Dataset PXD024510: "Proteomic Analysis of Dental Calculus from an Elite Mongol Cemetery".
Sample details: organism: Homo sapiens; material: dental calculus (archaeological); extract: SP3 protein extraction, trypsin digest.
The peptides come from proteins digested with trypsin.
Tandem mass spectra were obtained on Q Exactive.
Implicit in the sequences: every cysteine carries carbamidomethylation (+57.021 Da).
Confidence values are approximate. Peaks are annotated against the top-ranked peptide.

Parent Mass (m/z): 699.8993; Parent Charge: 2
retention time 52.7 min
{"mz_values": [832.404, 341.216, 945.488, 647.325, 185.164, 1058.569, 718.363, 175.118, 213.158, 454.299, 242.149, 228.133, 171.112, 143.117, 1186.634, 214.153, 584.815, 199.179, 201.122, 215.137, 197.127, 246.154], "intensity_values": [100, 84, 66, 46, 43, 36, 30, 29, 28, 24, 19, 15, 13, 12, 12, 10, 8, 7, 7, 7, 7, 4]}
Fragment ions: 143.117 = int(VA-CO); 171.112 = int(VA); 175.118 = y1; 185.164 = a2; 213.158 = b2; 214.153 = int(QL-CO); 228.133 = int(VQ); 242.149 = int(QL); 246.154 = y2; 341.216 = b3; 454.299 = b4; 647.325 = y6; 718.363 = y7; 832.404 = y8; 945.488 = y9; 1058.569 = y10; 1186.634 = y11
ID: LVQLINAGMNVAR (99%)
Mods: none
Error: +2.0 ppm
Intensity explained: 94%
Cleavages seen: 8 of 12
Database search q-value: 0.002
Residues the ladder does not order: L1-V2, G8-V11